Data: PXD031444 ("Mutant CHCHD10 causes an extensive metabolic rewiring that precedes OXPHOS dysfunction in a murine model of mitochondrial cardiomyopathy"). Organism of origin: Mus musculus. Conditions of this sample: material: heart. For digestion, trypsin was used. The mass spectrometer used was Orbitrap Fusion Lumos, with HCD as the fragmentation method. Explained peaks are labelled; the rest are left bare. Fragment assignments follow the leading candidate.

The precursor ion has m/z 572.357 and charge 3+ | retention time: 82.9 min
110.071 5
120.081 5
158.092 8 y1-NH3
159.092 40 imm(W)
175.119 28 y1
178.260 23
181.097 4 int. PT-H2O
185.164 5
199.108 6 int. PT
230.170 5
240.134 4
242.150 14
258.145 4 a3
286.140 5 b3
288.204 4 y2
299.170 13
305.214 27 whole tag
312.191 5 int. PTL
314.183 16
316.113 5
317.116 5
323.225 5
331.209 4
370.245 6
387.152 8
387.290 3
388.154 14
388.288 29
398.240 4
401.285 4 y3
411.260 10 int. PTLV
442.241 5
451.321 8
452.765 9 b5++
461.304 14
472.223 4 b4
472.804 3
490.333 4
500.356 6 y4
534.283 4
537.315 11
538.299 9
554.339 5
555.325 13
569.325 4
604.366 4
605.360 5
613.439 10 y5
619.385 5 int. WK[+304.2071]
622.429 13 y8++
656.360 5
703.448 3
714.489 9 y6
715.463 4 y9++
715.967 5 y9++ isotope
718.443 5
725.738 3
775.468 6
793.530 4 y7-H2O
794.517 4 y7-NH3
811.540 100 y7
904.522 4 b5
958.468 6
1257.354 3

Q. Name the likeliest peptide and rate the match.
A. DGIWK[+304.2071]PTLVILR - firm, 99%